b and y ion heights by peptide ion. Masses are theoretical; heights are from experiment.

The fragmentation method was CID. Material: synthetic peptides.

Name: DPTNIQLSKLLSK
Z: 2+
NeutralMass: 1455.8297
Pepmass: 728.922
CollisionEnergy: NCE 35
mz: [234.145, 347.229, 428.178, 460.313, 541.262, 572.358, 588.408, 622.882, 669.320, 671.409, 675.440, 782.404, 788.524, 916.583, 1029.667, 1110.615, 1143.710, 1223.699]
intensity: [20, 10, 20, 20, 30, 30, 10, 60, 10, 1000, 30, 20, 30, 70, 30, 20, 20, 40]
assignment: ["y2", "y3", "b4", "y4", "b5", "y10++", "y5", "y11++", "b6", "y12++", "y6", "b7", "y7", "y8", "y9", "b10", "y10", "b11"]

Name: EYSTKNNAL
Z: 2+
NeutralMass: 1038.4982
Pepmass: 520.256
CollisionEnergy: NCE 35
mz: [203.139, 293.113, 317.182, 362.169, 374.203, 380.145, 431.225, 454.709, 481.193, 559.320, 660.367, 747.400, 837.374, 908.411, 910.463]
intensity: [88, 118, 29, 118, 206, 29, 88, 1000, 88, 147, 88, 323, 29, 59, 29]
assignment: ["y2", "b2", "y3", "b6++", "y7++", "b3", "y4", "b8++", "b4", "y5", "y6", "y7", "b7", "b8", "y8"]

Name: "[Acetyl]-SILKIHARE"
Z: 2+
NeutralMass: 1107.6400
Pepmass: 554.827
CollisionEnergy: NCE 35
mz: [243.134, 256.632, 299.202, 304.162, 313.174, 356.218, 367.732, 375.199, 377.222, 403.250, 433.764, 481.301, 484.313, 490.306, 512.258, 597.397, 625.342, 734.456, 753.437, 805.493, 866.521, 961.594, 979.605]
intensity: [170, 20, 10, 80, 40, 220, 30, 230, 160, 170, 320, 1000, 90, 830, 730, 180, 990, 220, 500, 60, 110, 310, 20]
assignment: ["b2", "y4++", "b5++", "y2", "y5++", "b3", "b6++", "y3", "y6++", "b7++", "y7++", "b8++", "b4", "y8++", "y4", "b5", "y5", "b6", "y6", "b7", "y7", "b8", "y8"]

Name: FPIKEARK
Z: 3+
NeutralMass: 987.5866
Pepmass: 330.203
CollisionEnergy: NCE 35
mz: [187.629, 245.128, 252.150, 316.198, 358.213, 372.740, 374.251, 421.748, 503.294, 615.350, 631.389]
intensity: [50, 40, 110, 20, 20, 240, 30, 1000, 20, 10, 10]
assignment: ["y3++", "b2", "y4++", "y5++", "b3", "y6++", "y3", "b7++", "y4", "b5", "y5"]

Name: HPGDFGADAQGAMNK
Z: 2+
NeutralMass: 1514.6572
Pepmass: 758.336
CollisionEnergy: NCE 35
mz: [235.119, 261.156, 392.196, 407.167, 520.255, 554.236, 648.313, 682.294, 689.806, 719.350, 797.321, 834.377, 868.358, 905.415, 962.436, 996.417, 1109.504, 1124.476, 1224.531, 1255.516, 1281.553, 1369.559, 1378.606]
intensity: [140, 10, 20, 20, 40, 20, 20, 20, 1000, 170, 60, 30, 10, 10, 50, 30, 90, 30, 40, 30, 410, 20, 40]
assignment: ["b2", "y2", "y3", "b4", "y5", "b5", "y6", "b7", "y14++", "y7", "b8", "y8", "b9", "y9", "y10", "b10", "y11", "b12", "y12", "b13", "y13", "b14", "y14"]

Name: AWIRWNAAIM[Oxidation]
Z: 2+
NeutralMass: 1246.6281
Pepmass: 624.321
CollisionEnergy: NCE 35
mz: [258.124, 279.137, 350.174, 371.208, 421.212, 449.738, 485.256, 495.763, 527.309, 535.254, 541.798, 588.803, 713.388, 721.334, 827.431, 877.435, 898.468, 969.505, 990.519, 1082.589]
intensity: [60, 300, 150, 30, 130, 10, 90, 20, 140, 70, 200, 50, 100, 80, 170, 90, 310, 630, 100, 1000]
assignment: ["b2", "y2", "y3", "b3", "y4", "b7++", "b8++", "y8++", "b4", "y5", "b9++", "y9++", "b5", "y6", "b6", "y7", "b7", "b8", "y8", "b9"]

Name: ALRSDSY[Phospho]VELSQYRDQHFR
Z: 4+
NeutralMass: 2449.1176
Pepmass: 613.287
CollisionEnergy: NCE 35
mz: [272.148, 294.156, 315.664, 322.187, 341.230, 383.856, 412.867, 428.262, 429.720, 437.179, 450.562, 459.246, 486.713, 493.576, 511.252, 526.599, 543.289, 551.234, 575.281, 583.605, 587.305, 607.776, 618.797, 630.321, 636.619, 651.292, 664.633, 675.339, 702.332, 703.972, 710.320, 715.322, 739.860, 756.006, 789.395, 793.701, 796.853, 873.350, 874.904, 910.909, 932.417, 954.425, 972.419, 1101.461]
intensity: [10, 30, 10, 30, 40, 10, 40, 110, 50, 160, 80, 30, 80, 50, 170, 130, 60, 270, 250, 40, 200, 20, 100, 60, 50, 60, 10, 1000, 20, 30, 40, 20, 570, 120, 270, 40, 60, 300, 20, 20, 110, 20, 130, 130]
assignment: ["b5++", "y4++", "b6++", "y2", "b3", "y8+++", "y9+++", "b4", "y6++", "b7++", "y10+++", "y3", "b8++", "y11+++", "y7++", "y12+++", "b5", "b9++", "y8++", "b14+++", "y4", "b10++", "y9++", "b6", "y14+++", "b11++", "b16+++", "y10++", "y5", "y16+++", "b17+++", "b12++", "y11++", "y17+++", "y12++", "y18+++", "b13++", "b7", "b14++", "y13++", "b15++", "y14++", "b8", "b9"]

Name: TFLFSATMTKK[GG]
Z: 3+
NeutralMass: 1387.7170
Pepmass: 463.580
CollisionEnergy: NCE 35
mz: [245.653, 249.123, 261.156, 311.173, 362.207, 389.251, 397.215, 440.731, 490.298, 509.276, 514.266, 570.808, 596.308, 621.339, 644.342, 667.345, 722.387, 768.393, 793.424, 880.456]
intensity: [10, 280, 50, 50, 180, 50, 20, 50, 120, 20, 340, 1000, 10, 90, 30, 40, 40, 10, 10, 30]
assignment: ["y3++", "b2", "y1", "y4++", "b3", "y2", "y6++", "y7++", "y3", "b4", "y8++", "y9++", "b5", "y4", "y10++", "b6", "y5", "b7", "y6", "y7"]

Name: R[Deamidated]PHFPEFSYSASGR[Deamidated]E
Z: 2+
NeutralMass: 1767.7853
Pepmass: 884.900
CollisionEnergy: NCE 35
mz: [305.146, 362.167, 392.204, 449.199, 502.720, 520.236, 539.273, 581.769, 607.268, 615.767, 625.285, 636.325, 660.804, 704.320, 732.831, 757.831, 765.368, 770.332, 806.357, 811.373, 857.364, 912.436, 999.468, 1004.432, 1133.475, 1162.532, 1230.527, 1249.564, 1320.601, 1377.596, 1407.633, 1464.654, 1514.655, 1611.707]
intensity: [90, 170, 30, 420, 30, 240, 130, 20, 540, 30, 50, 20, 80, 220, 230, 60, 190, 260, 210, 970, 380, 230, 210, 320, 10, 660, 290, 400, 1000, 60, 460, 260, 210, 10]
assignment: ["y2", "y3", "b3", "y4", "y9++", "y5", "b4", "b9++", "y6", "y11++", "b10++", "b5", "b11++", "b12++", "b13++", "y13++", "b6", "y7", "y14++", "b14++", "y8", "b7", "b8", "y9", "y10", "b9", "y11", "b10", "b11", "y12", "b12", "b13", "y13", "y14"]

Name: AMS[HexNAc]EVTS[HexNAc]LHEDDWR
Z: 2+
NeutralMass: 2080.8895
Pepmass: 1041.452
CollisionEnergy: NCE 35
mz: [361.198, 857.354, 940.413, 1721.706, 1879.819]
intensity: [50, 20, 1000, 10, 30]
assignment: ["y2", "y6", "y12++", "b12", "y12"]

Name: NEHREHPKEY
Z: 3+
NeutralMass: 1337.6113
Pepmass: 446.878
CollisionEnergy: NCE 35
mz: [182.081, 244.093, 268.639, 311.124, 333.651, 337.169, 381.152, 402.181, 479.741, 514.755, 536.271, 537.253, 548.270, 579.276, 612.791, 666.295, 803.354]
intensity: [193, 84, 60, 48, 36, 72, 145, 265, 96, 277, 349, 133, 1000, 169, 60, 36, 108]
assignment: ["y1", "b2", "y4++", "y2", "b5++", "y5++", "b3", "b6++", "y7++", "b8++", "y4", "b4", "y8++", "b9++", "y9++", "b5", "b6"]

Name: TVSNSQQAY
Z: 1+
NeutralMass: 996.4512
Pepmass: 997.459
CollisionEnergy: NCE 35
mz: [381.177, 489.230, 509.235, 596.267, 617.289, 710.310, 745.348, 797.342, 816.385]
intensity: [56, 42, 85, 99, 183, 408, 451, 634, 1000]
assignment: ["y3", "b5", "y4", "y5", "b6", "y6", "b7", "y7", "b8"]

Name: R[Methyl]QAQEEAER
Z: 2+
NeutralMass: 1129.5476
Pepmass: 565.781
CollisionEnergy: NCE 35
mz: [175.119, 299.183, 304.162, 370.220, 375.199, 381.175, 414.204, 478.725, 498.278, 504.241, 627.321, 633.284, 756.363, 761.342, 827.401, 832.380, 956.443, 960.438]
intensity: [270, 60, 30, 90, 590, 20, 50, 30, 110, 430, 320, 50, 1000, 30, 270, 290, 890, 160]
assignment: ["y1", "b2", "y2", "b3", "y3", "y6++", "b7++", "b8++", "b4", "y4", "b5", "y5", "b6", "y6", "b7", "y7", "b8", "y8"]

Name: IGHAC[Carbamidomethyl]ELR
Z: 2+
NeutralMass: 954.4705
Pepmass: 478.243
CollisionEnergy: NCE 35
mz: [175.119, 288.203, 289.142, 308.172, 379.209, 393.190, 417.246, 421.701, 539.240, 577.276, 648.313, 668.282, 781.366, 785.372, 842.394]
intensity: [30, 250, 30, 100, 50, 1000, 20, 320, 10, 170, 310, 140, 30, 20, 20]
assignment: ["y1", "y2", "y4++", "b3", "b4", "y6++", "y3", "y7++", "b5", "y4", "y5", "b6", "b7", "y6", "y7"]